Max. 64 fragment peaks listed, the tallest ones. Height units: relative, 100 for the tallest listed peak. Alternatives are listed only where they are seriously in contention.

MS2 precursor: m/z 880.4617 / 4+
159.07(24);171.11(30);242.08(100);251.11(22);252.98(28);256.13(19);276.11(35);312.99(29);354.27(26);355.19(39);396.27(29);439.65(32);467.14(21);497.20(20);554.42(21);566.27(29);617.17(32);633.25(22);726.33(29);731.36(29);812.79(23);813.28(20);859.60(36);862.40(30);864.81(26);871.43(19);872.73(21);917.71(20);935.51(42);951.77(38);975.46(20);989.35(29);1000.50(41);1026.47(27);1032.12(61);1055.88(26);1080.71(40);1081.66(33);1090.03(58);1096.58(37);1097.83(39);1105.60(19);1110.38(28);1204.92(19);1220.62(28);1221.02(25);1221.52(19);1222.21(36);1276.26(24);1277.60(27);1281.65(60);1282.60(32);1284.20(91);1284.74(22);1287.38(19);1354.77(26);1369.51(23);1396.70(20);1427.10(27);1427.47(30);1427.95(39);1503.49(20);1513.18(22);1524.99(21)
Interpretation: IQLAAGIDGIQYVQFDYVKN(+0.98)GQPEQAPLRGTK (45%); alternatively IQLAAGIDGIQYVQFDYVKNGQPEQ(+0.98)APLRGTK (40%); alternatively IQLAAGIDGIQYVQFDYVKNGQ(+0.98)PEQAPLRGTK (5%)
Fragment ions under the best match:
242.08,b2
355.19,b3
497.20,b5
554.42,b6
726.33,y19+++
935.51,b10-NH3
951.77,y17++ or y25+++
1032.12,y28+++
1055.88,y29+++
1080.71,b11
1081.66,b11 13C
1096.58,y10
1281.65,y12
1282.60,y12 13C
1284.20,y22++
1369.51,y24++
1396.70,y13
1427.10,y25++

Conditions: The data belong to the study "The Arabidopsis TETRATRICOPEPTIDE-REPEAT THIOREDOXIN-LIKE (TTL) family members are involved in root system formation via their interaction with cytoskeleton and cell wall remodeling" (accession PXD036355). Sample from Arabidopsis thaliana. The sample: material: seedlings (2-week-old); extract: anti-GFP immunoprecipitate. Enzymatic digestion was performed using trypsin. MS/MS acquired on Orbitrap Fusion. Expect fragment mass errors of up to 0.5 m/z.